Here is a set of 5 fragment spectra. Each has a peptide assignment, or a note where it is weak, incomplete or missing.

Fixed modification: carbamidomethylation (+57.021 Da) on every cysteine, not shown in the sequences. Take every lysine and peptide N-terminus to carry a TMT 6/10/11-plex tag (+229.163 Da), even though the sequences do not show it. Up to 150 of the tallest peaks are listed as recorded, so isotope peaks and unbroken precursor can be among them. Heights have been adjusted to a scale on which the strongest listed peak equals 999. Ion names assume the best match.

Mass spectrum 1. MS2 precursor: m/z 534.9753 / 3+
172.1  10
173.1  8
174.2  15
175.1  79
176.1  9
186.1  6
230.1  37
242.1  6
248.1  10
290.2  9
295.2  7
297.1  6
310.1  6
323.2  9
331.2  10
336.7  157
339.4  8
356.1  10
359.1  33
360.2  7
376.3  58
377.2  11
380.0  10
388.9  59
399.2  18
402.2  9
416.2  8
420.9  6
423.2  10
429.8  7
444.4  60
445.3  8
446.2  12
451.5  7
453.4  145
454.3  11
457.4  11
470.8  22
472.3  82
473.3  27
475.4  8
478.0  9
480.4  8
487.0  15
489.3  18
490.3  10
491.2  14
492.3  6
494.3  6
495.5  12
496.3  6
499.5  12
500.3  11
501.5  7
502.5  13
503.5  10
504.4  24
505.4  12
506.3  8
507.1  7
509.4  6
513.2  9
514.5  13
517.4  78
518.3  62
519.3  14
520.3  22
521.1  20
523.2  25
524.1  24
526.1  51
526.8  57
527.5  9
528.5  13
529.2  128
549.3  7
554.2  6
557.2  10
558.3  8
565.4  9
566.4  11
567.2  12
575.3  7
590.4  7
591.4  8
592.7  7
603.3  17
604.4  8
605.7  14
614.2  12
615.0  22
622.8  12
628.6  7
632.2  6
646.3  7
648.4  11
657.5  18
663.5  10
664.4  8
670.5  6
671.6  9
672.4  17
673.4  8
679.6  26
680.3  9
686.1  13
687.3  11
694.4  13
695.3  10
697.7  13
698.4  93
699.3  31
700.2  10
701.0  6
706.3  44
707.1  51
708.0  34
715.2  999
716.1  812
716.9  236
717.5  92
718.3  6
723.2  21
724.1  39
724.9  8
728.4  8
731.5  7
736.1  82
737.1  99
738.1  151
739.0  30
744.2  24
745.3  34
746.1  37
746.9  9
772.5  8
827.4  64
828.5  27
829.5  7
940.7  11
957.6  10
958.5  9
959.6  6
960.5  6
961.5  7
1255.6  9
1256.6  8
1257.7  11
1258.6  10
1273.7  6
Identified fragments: none made
ID: none found

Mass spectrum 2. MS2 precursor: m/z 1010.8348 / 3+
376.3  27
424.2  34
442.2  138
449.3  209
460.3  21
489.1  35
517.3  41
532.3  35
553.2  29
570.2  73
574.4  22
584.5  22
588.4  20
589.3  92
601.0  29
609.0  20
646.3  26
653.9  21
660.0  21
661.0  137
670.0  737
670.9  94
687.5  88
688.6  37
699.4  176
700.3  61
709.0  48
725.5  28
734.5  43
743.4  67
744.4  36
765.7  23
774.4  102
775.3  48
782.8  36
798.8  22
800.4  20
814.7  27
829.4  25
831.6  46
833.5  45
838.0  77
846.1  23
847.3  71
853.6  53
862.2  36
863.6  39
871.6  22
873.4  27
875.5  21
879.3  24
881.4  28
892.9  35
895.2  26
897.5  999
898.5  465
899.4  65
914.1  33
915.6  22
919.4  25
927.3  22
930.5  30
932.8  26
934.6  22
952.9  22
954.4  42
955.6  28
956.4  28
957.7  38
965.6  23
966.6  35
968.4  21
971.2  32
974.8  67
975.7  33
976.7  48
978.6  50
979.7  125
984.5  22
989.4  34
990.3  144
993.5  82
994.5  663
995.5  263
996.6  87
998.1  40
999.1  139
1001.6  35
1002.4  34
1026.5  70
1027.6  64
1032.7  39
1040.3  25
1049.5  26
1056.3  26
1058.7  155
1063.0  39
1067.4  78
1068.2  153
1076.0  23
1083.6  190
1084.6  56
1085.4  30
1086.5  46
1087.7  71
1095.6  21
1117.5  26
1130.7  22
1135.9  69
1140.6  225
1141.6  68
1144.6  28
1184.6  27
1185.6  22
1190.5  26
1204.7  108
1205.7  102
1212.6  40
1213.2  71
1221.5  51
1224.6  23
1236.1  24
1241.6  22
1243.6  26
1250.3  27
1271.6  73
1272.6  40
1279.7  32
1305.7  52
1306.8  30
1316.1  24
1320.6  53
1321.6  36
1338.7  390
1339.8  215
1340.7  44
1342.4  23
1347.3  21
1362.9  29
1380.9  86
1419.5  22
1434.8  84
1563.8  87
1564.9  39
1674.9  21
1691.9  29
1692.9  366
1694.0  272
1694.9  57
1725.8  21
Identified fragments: none made
ID: unidentified

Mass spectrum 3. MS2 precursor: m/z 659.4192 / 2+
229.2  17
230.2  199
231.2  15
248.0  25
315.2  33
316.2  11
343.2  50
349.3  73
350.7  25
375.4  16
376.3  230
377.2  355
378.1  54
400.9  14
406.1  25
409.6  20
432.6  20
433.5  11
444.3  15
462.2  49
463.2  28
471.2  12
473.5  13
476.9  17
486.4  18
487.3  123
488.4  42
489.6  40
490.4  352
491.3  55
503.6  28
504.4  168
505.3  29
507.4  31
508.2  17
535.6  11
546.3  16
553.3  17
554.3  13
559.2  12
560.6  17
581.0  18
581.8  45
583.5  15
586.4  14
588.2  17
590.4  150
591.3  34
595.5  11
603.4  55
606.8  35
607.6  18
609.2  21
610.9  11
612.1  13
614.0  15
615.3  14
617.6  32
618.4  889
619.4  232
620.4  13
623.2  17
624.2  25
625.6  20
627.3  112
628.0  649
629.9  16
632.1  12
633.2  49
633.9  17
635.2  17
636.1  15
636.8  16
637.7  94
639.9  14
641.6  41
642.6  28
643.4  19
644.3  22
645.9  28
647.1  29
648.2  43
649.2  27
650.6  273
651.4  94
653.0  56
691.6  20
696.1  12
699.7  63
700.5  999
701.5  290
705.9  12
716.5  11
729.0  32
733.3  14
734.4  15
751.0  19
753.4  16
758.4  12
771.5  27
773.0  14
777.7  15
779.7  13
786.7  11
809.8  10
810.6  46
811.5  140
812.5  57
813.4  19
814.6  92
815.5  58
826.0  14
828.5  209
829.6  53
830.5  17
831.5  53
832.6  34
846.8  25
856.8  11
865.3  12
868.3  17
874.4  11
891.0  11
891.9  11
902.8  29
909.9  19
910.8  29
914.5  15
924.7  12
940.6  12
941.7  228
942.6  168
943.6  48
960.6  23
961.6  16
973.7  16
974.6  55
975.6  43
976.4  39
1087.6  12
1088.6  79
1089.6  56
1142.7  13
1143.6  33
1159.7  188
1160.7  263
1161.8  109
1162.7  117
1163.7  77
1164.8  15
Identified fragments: y1 = 376.3, y2 = 504.4, y3 = 603.4, y4 = 700.5, y5 = 828.5, y6 = 941.7, b1 = 377.2, b2 = 490.4, b3 = 618.4, b5 = 814.6, y2-NH3 = 487.3, y5-H2O = 810.6, y5-NH3 = 811.5, a1 = 349.3, a3 = 590.4, prec-H2O(2+) = 650.6, b1 M+1 = 378.1, y2-NH3 M+1 = 488.4, b2 M+1 = 491.3, y2 M+1 = 505.3, b3 M+1 = 619.4, y4 M+1 = 701.5, y5-NH3 M+1 = 812.5, b5 M+1 = 815.5, y5 M+1 = 829.6
ID: FLQPVQK [highly likely]
PTMs: only the fixed ones

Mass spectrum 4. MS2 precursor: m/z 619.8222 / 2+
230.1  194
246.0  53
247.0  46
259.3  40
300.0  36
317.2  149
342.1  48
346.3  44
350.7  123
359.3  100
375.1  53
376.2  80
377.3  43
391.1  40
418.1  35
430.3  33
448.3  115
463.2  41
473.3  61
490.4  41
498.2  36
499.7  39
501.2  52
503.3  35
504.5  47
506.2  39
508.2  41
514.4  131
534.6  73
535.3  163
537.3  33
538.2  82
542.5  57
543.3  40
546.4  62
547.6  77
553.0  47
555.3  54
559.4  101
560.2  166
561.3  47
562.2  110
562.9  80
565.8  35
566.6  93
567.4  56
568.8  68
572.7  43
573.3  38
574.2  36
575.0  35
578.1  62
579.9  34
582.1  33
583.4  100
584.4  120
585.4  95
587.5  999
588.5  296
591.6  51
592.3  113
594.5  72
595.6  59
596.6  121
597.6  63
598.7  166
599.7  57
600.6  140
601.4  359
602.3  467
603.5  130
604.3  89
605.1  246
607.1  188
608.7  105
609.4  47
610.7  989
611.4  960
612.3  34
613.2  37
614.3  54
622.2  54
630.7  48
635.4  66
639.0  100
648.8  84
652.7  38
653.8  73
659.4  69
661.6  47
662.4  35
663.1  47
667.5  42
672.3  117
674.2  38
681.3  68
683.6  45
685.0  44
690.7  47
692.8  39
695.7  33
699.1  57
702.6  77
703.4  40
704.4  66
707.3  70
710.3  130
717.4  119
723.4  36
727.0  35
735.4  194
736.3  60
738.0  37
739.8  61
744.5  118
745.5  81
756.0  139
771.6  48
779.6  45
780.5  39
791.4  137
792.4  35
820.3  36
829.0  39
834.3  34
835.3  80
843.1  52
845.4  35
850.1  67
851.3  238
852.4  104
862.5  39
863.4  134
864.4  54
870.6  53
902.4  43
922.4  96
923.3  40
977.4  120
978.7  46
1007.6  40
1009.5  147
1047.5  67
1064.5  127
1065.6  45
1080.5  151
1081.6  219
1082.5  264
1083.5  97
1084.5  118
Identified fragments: y3 = 376.2, y6 = 704.4, y7 = 791.4, y8 = 922.4, b1 = 317.2, b2 = 448.3, b3 = 535.3, b4 = 622.2, b5 = 735.4, b6 = 863.4, b7 = 977.4, b8 = 1064.5, b2-H2O = 430.3, b4-H2O = 604.3, b5-H2O = 717.4, b6-H2O = 845.4, b8-NH3 = 1047.5, prec-H2O(2+) = 610.7, b5 M+1 = 736.3, y7 M+1 = 792.4, b6 M+1 = 864.4, y8 M+1 = 923.3, b8 M+1 = 1065.6
ID: SMSSLQNSR [highly likely]
PTMs: only the fixed ones

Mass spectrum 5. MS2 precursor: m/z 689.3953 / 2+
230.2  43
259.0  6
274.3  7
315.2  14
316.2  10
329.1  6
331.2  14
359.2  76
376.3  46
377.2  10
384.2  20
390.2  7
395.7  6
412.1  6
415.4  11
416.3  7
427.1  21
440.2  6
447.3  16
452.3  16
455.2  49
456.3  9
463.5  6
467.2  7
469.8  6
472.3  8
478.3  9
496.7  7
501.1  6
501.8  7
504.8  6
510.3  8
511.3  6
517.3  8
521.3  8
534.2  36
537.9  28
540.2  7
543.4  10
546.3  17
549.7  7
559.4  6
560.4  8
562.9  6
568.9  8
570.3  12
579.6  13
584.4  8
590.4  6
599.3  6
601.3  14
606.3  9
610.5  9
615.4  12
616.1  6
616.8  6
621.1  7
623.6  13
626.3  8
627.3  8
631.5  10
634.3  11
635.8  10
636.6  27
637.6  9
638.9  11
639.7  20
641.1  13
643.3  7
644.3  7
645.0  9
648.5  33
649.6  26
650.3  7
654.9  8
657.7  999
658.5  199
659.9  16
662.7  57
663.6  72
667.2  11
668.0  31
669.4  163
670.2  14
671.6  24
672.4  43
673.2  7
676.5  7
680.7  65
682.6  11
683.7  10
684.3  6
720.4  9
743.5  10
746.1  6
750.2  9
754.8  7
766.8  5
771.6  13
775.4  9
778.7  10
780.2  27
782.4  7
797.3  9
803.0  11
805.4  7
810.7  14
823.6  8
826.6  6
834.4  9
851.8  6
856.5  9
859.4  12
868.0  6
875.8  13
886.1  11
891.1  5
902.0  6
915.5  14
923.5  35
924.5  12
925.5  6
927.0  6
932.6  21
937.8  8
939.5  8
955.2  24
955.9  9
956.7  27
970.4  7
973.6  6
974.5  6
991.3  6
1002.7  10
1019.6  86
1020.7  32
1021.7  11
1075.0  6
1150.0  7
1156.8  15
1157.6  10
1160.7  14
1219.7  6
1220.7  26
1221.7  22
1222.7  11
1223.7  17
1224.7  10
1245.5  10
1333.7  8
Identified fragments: none made
ID: no confident match

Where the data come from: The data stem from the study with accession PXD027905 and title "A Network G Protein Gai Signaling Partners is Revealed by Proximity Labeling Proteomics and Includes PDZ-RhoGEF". The sample material stems from Homo sapiens. The study used BioID2 proximity labeling in intact cells to find proteins that selectively interact with the GTP-bound (active) form of Gαi1. Biotinylated proteins from cells expressing BioID2-tagged Gαi1 constructs, including a constitutively active mutant, were compared by TMT 10-plex quantitative proteomics. All conditions are multiplexed in one pooled, fractionated sample. Proteins were cut into peptides with trypsin. Setup: Orbitrap Fusion, CID. The fragment scans are low resolution (about ±0.5 m/z).